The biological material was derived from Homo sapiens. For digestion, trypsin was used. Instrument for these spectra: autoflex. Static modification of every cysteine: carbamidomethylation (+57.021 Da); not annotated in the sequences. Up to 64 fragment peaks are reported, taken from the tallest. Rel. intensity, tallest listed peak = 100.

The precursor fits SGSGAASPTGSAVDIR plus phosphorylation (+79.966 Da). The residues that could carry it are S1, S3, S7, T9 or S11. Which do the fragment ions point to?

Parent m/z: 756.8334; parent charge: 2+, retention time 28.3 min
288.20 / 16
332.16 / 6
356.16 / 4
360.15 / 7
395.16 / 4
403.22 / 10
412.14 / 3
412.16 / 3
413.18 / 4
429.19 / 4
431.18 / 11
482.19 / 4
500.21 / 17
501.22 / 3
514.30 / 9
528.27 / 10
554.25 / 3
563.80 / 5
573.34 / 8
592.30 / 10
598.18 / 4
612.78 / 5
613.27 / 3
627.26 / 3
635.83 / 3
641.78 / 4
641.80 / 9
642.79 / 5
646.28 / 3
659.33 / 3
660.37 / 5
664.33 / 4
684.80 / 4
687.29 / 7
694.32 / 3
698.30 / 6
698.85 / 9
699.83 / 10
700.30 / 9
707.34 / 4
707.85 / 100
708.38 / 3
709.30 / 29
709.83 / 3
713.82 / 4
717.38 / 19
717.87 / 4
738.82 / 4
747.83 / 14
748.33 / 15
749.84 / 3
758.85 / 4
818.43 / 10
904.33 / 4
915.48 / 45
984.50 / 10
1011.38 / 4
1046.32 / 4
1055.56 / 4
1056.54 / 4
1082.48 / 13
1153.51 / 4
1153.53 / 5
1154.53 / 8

The modified residue is S7: SGSGAAS(+79.97)PTGSAVDIR. The site that agrees with b7 at 598.18, y8 at 818.43 and y9 at 915.48 is S7 and not T9. The evidence from b5 at 360.15, b6 at 431.18 and y10 at 1082.48 fits S7 and not S3. The fragment evidence, y7 at 717.38, y8 at 818.43 and y9 at 915.48, agrees with S7 but not with S11.

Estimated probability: 0.99
Interpreted peaks:
288.20  y2
403.22  y3
573.34  y5
660.37  y6
717.38  y7
818.43  y8
915.48  y9
1082.48  y10
1153.53  y11
612.78  y12²⁺
684.80  y14²⁺
360.15  b5
431.18  b6
598.18  b7
1011.38  b12
984.50  y10-H3PO4
1055.56  y11-H3PO4
528.27  y11-H3PO4²⁺
563.80  y12-H3PO4²⁺
592.30  y13-H3PO4²⁺
635.83  y14-H3PO4²⁺
664.33  y15-H3PO4²⁺
413.18  b6-H2O
500.21  b7-H3PO4
698.30  b9-H3PO4
332.16  a5
707.85  p-H3PO4²⁺
747.83  p-H2O²⁺
748.33  p-NH3²⁺